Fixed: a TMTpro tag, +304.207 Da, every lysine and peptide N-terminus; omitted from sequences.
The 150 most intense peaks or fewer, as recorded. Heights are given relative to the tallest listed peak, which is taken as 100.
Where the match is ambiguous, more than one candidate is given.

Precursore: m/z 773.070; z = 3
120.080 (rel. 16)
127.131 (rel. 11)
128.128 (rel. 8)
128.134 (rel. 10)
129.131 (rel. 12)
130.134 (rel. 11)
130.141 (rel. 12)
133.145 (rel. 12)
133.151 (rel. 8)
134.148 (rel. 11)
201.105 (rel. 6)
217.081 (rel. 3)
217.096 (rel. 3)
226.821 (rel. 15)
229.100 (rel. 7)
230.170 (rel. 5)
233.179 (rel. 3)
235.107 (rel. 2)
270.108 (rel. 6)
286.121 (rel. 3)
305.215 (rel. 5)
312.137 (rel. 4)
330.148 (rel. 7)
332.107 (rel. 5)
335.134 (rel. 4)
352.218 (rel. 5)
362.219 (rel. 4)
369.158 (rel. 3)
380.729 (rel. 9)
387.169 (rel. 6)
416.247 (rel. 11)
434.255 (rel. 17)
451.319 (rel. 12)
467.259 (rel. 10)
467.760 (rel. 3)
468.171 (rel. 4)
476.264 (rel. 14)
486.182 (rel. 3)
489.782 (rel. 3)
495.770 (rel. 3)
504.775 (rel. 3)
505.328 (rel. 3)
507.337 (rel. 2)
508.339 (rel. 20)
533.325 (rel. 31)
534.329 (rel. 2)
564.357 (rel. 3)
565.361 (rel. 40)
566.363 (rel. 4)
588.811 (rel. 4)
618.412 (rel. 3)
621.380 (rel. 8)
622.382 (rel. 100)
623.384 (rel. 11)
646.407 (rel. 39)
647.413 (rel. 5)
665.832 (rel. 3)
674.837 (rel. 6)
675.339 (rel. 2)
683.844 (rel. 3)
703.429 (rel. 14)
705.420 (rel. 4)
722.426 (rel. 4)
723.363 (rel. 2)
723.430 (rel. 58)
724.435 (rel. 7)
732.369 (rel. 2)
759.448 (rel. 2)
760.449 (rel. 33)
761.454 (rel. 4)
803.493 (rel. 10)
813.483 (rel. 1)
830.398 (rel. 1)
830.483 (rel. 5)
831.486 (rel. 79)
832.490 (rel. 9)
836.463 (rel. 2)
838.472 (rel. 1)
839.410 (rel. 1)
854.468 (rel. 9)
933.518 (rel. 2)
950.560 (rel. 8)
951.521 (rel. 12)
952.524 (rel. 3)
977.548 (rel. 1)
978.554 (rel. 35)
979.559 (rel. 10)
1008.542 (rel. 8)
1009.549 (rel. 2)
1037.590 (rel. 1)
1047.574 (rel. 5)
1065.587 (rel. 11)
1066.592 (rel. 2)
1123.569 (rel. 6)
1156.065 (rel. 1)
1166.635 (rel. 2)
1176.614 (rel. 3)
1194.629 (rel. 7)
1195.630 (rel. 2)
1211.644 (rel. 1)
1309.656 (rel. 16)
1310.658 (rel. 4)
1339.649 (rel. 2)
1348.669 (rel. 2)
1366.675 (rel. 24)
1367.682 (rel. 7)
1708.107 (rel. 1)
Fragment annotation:
m/z 120.08: imm F
m/z 127.13: reporter
m/z 128.13: reporter
m/z 128.13: reporter
m/z 129.13: reporter
m/z 130.13: reporter
m/z 130.14: reporter
m/z 133.15: reporter
m/z 133.15: reporter
m/z 134.15: reporter
m/z 201.11: internal PM-CO
m/z 217.08: internal SE
m/z 217.10: internal FS-H2O
m/z 229.10: internal PM
m/z 235.11: internal FS
m/z 270.11: internal DGP
m/z 286.12: internal GPM
m/z 305.22: whole tag
m/z 312.14: internal PMT-H2O
m/z 330.15: internal PMT
m/z 332.11: internal SED
m/z 362.22: y5++
m/z 387.17: internal GPMT
m/z 434.26: b1
m/z 451.32: y1
m/z 467.26: y7-H2O++
m/z 467.76: y7-H2O++ isotope
m/z 476.26: y7++
m/z 495.77: y8-H2O++
m/z 504.78: y8++
m/z 505.33: a2
m/z 508.34: y2
m/z 533.33: b2
m/z 534.33: b2 isotope
m/z 565.36: y3
m/z 566.36: y3 isotope
m/z 618.41: a3
m/z 622.38: y4
m/z 623.38: y4 isotope
m/z 646.41: b3
m/z 647.41: b3 isotope
m/z 703.43: b4
m/z 705.42: y5-H2O
m/z 723.43: y5
m/z 724.44: y5 isotope
m/z 760.45: b5
m/z 761.45: b5 isotope
m/z 803.49: a6
m/z 813.48: b6-H2O
m/z 831.49: b6
m/z 832.49: b6 isotope
m/z 836.46: y6-H2O
m/z 854.47: y6
m/z 933.52: y7-H2O
m/z 950.56: a7
m/z 951.52: y7
m/z 952.52: y7 isotope
m/z 978.55: b7
m/z 979.56: b7 isotope
m/z 1008.54: y8
m/z 1009.55: y8 isotope
m/z 1037.59: a8
m/z 1047.57: b8-H2O
m/z 1065.59: b8
m/z 1066.59: b8 isotope
m/z 1123.57: y9
m/z 1166.64: a9
m/z 1176.61: b9-H2O
m/z 1194.63: b9
m/z 1195.63: b9 isotope
m/z 1309.66: b10
m/z 1310.66: b10 isotope
m/z 1339.65: y11
m/z 1348.67: b11-H2O
m/z 1366.68: b11
m/z 1367.68: b11 isotope
Top candidate: EVIGGAFSEDGPMTGGGK
ID confidence: almost certain
Alternatives: n/a
Mods: only the fixed ones
Chemical formula: C88[13C]14H163N21[15N]4O33S
Source protein: Uncharacterized protein (Bd2443, Q6MKF1)
Residues: 377-394
Neutral mass: 2316.188 Da

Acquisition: The sample was sourced from Bdellovibrio bacteriovorus HD100. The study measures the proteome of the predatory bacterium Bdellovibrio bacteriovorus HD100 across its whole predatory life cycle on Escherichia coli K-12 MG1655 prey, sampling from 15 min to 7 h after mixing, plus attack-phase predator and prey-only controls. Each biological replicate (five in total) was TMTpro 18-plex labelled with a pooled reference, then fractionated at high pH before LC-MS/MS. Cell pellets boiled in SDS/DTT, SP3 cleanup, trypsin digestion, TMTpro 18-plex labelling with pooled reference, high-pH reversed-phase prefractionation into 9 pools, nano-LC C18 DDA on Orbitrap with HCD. Sample details: strain: HD100 and K-12 MG1655; material: cell pellet; genotype: wild type; medium: Ca/HEPES buffer. Protein digestion was performed with trypsin. The measurements were made on Orbitrap Fusion Lumos.